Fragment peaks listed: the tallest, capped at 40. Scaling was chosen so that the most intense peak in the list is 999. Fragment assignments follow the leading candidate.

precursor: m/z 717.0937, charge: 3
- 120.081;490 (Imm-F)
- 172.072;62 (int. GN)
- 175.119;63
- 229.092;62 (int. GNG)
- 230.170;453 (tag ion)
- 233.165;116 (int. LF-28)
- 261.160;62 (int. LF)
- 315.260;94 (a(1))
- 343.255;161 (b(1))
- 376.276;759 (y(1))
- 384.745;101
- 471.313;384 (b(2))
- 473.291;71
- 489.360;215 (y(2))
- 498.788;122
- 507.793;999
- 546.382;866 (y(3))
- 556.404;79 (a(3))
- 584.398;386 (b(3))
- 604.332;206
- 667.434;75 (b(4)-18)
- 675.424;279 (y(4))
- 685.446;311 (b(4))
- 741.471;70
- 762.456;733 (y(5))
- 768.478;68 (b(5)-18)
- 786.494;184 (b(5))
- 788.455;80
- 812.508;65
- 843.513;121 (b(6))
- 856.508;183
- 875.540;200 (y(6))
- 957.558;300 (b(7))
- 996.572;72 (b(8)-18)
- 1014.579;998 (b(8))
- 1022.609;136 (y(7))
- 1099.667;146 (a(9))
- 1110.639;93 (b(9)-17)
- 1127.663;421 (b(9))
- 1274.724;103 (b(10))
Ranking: {"(+229.16)-LQLTTGNGLFLSEGLK(+229.16)": "near certain, 99%"}
Modifications: a TMT 6/10/11-plex tag on the N-terminus and a TMT 6/10/11-plex tag on K16; Molecular formula: C92[13C]8H167N21[15N]2O28; Share of listed intensity explained: 81%; Backbone bonds with an ion: 15 of 15; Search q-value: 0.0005; Neutral mass: 2148.259 Da; Residues the ladder does not order: none

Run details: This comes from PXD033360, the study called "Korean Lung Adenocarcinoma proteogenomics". This sample is of Homo sapiens origin. Recorded for this sample: material: lung tissue; clinical group: never-smoker lung adenocarcinoma without EGFR or ALK alteration; extract: tryptic peptides, high-pH reversed-phase fraction, global proteome; fraction: 22. The peptides come from proteins digested with trypsin. Recorded with HCD fragmentation (instrument: Q Exactive).